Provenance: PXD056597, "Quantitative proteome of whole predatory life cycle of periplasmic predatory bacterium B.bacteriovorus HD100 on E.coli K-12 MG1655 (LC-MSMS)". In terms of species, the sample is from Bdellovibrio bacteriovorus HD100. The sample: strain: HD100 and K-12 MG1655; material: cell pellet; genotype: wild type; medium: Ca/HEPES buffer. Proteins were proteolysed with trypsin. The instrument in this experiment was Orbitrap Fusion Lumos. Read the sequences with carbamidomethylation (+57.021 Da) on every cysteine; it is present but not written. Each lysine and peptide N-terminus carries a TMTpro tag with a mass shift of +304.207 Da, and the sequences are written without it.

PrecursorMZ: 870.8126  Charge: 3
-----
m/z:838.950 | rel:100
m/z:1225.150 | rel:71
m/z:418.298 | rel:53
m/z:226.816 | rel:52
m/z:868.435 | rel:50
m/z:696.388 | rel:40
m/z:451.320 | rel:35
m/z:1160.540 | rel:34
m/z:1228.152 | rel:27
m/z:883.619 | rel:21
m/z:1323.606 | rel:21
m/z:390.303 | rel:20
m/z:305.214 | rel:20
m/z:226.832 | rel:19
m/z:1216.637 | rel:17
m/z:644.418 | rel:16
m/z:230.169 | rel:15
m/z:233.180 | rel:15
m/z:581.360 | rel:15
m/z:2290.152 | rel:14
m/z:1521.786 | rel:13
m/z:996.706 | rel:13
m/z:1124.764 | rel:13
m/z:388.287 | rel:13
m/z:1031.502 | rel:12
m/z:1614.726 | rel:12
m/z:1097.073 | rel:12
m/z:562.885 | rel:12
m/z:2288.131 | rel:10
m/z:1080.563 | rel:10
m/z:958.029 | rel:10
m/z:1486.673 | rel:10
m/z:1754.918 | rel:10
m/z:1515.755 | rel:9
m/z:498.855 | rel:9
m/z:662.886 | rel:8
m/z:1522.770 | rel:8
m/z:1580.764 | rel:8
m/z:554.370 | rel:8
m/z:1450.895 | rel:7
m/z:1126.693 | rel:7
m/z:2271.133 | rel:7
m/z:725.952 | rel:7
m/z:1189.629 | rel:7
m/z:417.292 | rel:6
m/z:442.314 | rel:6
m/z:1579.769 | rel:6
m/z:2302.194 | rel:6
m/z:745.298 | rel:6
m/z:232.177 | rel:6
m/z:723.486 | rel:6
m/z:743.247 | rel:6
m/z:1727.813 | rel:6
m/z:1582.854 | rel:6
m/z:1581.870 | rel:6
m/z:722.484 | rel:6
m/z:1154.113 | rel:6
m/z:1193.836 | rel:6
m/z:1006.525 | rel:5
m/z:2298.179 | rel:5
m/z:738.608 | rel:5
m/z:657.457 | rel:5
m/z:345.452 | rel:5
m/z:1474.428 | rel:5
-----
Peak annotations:
451.320	y1 +K
883.619	y2 +K
442.314	y2^2
996.706	y3 +L
498.855	y3^2
1124.764	y4 +Q
562.885	y4^2
644.418	y5^2 +Y
1450.895	y6 +Y
725.952	y6^2
958.029	y10^2
1097.073	y12^2 +YD
418.298	b1 +I
581.360	b2 +Y
696.388	b3 +D
868.435	b5 +GD
1031.502	b6 +Y
1160.540	b7 +E
1323.606	b8 +Y
1486.673	b9 +Y
1614.726	b10 +Q
1727.813	b11 +L
1080.563	b12^2 +K
554.370	y4-NH3^2
1006.525	y11-H2O^2
390.303	a1
305.214	whole tag
Candidates, best first:
* IYDGDYEYYQLKK | 99%
PTMs: only the fixed ones
Elemental formula: C104[13C]21H187N19[15N]6O34
Calculated mass: 2609.4199 Da
Precursor mass error: -1.5 ppm
Matched intensity: 48%
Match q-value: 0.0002
Protein: ABC transporter, ATP-binding protein (Bd1414, Q6MN48)
Residues: 525-537